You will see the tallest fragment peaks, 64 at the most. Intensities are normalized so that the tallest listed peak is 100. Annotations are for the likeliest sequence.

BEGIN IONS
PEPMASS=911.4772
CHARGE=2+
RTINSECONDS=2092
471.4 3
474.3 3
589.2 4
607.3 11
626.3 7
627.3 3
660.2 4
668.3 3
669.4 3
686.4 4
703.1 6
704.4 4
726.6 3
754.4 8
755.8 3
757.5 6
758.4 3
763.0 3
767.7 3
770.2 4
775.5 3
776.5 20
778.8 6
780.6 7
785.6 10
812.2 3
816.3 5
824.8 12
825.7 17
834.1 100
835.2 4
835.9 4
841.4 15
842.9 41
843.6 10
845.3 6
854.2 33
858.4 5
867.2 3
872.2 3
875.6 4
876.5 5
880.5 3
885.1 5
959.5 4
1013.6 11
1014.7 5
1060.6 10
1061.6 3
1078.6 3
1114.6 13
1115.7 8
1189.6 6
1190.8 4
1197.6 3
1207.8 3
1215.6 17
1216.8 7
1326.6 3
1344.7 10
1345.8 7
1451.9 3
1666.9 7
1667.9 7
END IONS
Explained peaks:
y5	626.3
y6	754.4
y7	841.4
y9	1013.6
y10	1114.6
y11	1215.6
y12	1344.7
y14^2+	780.6
y15^2+	854.2
b5	607.3
b13	1451.9
b15	1666.9
b15^2+	834.1
y11-H2O	1197.6
b5-H2O	589.2
y5 M+1	627.3
y9 M+1	1014.7
y10 M+1	1115.7
y12 M+1	1345.8
b15 M+1	1667.9
Candidate peptides:
1) DFSKETTTASKRVSKH	confident, 99%
Mods: none | Elemental formula: C77H128N24O27 | Calculated monoisotopic mass: 1820.9381 Da | Mass error: +1.0 ppm | Backbone bonds with an ion: 11 of 15 | Species: Schizosaccharomyces pombe | Measured neutral mass: 1820.940 Da | Order not shown by the fragments: S3-K4, T8-A9, R12-V13, S14-K15

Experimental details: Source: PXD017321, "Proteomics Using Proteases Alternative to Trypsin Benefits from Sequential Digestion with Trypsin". Species of origin: Schizosaccharomyces pombe OY26. Conditions of this sample: strain: oy26; material: whole cell lysate; extract: in-gel digest with AspN. Digestion protease: Asp-N. Setup: LTQ Orbitrap Elite, CID. Fragment m/z values are accurate only to about 0.5.